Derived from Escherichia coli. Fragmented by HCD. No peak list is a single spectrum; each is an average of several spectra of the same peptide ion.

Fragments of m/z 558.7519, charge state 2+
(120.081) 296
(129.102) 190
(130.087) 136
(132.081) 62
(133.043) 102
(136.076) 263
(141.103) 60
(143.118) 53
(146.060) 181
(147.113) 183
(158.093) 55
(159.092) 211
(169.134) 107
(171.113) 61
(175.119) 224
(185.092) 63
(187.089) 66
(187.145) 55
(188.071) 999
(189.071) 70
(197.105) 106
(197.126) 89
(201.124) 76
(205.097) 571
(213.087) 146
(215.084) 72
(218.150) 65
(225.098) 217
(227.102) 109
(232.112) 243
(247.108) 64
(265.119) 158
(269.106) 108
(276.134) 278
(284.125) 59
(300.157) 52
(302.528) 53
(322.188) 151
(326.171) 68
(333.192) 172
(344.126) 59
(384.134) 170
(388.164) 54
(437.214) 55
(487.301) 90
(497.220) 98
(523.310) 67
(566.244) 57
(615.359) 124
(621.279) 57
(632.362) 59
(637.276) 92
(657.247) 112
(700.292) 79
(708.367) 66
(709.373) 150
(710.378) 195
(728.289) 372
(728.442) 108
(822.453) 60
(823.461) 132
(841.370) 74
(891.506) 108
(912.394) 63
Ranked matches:
1) MHDLC(+57.02)AIAW	99%
Mods: carbamidomethylation on C5 | Calculated mass: 1115.4892 Da | Share of listed intensity explained: 25% | Cleavages seen: 7 of 8 | Organism: Escherichia coli | Order not shown by the fragments: M1-H2
Explained peaks: y1 at 205.097, y2 at 276.134, b2 at 269.106, b3 at 384.134, b4 at 497.220, b5 at 657.247, b6 at 728.289, b7 at 841.370, y1-18 at 187.089, a6 at 700.292, imm. C(cam) at 133.043, imm. W at 159.092